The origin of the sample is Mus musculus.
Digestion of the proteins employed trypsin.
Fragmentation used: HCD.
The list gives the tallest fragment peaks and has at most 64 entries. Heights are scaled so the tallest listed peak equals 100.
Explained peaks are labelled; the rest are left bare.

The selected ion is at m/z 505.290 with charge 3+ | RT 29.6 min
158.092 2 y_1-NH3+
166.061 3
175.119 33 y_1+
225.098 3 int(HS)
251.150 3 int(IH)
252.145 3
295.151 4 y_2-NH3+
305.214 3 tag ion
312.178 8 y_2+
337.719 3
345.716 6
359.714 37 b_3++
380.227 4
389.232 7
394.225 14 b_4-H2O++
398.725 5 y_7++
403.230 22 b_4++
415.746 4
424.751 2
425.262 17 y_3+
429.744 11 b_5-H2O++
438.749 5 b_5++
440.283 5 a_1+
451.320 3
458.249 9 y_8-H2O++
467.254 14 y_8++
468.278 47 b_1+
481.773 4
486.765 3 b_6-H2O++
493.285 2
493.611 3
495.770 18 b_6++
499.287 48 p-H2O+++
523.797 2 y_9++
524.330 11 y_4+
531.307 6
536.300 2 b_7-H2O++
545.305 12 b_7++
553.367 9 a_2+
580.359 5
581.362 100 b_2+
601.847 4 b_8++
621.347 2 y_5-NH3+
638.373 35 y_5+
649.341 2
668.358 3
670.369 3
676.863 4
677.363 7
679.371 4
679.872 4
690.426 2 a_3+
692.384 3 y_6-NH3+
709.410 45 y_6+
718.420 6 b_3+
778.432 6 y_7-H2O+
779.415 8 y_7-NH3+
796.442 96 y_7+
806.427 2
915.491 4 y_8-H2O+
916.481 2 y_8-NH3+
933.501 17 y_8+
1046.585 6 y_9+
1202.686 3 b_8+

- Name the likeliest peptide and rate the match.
  (tmtpro)-YIHSANVLHR
Estimated probability: 99%